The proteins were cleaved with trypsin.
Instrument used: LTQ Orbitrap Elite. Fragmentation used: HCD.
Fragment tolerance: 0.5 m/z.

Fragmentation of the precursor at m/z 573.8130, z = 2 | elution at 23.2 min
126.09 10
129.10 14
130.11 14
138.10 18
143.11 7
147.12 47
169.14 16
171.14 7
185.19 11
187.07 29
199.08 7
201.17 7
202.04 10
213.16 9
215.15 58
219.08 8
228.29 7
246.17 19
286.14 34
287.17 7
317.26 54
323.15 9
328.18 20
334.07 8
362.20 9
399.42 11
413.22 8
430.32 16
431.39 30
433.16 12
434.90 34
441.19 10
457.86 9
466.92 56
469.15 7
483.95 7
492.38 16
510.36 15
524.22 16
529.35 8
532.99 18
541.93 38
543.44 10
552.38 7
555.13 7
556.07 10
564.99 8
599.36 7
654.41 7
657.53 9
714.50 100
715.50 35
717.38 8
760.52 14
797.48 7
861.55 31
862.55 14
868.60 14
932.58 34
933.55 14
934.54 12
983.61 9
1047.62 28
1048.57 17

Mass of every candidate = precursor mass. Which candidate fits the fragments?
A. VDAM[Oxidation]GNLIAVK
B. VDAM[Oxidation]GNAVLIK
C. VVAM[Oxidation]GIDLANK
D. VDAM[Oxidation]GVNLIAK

Best fit: A
Matching the b and y ions to the spectrum gives 17 for A, 13 for B, 4 for C and 12 for D.

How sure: 0.99
Fragment ions:
y1-H2O	129.10
y1	147.12
a2	187.07
b2	215.15
y2-H2O	228.29
y2	246.17
b3	286.14
y3	317.26
y4	430.32
y8++	431.39
b4	433.16
y9++	466.92
y10++	524.22
y5	543.44
precursor-H2O++	564.99
y6	657.53
y7	714.50
y7 iso1	715.50
b7	717.38
y8	861.55
y8 iso1	862.55
y9	932.58
y9 iso1	933.55
b10-NH3	983.61
y10	1047.62
y10 iso1	1048.57